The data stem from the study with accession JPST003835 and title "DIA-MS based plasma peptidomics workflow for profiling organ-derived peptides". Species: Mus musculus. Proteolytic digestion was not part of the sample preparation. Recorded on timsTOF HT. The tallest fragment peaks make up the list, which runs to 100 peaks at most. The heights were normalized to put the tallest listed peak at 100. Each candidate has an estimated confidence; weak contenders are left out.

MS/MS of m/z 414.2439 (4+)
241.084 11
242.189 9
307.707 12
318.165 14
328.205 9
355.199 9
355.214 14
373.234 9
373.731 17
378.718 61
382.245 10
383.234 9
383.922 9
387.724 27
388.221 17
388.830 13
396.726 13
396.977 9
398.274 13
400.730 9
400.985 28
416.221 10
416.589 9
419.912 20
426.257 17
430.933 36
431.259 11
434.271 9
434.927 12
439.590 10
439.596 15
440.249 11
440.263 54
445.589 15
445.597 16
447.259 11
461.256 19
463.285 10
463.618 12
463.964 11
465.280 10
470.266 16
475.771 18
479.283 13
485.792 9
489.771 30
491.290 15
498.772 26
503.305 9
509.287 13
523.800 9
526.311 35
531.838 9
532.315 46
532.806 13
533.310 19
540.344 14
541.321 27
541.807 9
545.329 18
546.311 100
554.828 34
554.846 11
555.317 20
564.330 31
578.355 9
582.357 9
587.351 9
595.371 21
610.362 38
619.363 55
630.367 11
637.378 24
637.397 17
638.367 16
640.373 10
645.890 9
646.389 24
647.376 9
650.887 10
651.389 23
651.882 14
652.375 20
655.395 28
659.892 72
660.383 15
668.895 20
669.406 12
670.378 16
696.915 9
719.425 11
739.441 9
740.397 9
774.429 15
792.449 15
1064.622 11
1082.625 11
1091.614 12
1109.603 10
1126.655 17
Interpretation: EQLRKHFGIKVPTT [99%]
Elemental formula: C75H124N22O20
Precursor error: +6.2 ppm
Order not shown by the fragments: E1-R4, P12-T14
Fragment ions: [(241.084, "b2-NH3"), (318.165, "y3"), (387.724, "b6-H2O^2"), (388.221, "b6-NH3^2"), (396.726, "b6^2"), (398.274, "internal-GIKV"), (461.256, "b7-H2O^2"), (470.266, "b7^2"), (489.771, "b8-H2O^2"), (498.772, "b8^2"), (509.287, "b4-H2O"), (545.329, "y5"), (546.311, "b9-H2O^2"), (555.317, "b9^2"), (564.330, "y10^2"), (610.362, "b10-H2O^2"), (619.363, "b10^2"), (637.378, "b5-H2O"), (638.367, "b5-NH3"), (655.395, "b5"), (659.892, "b11-H2O^2"), (660.383, "b11-NH3^2"), (668.895, "b11^2"), (774.429, "b6-H2O"), (792.449, "b6"), (1091.614, "b9-H2O"), (1109.603, "b9")]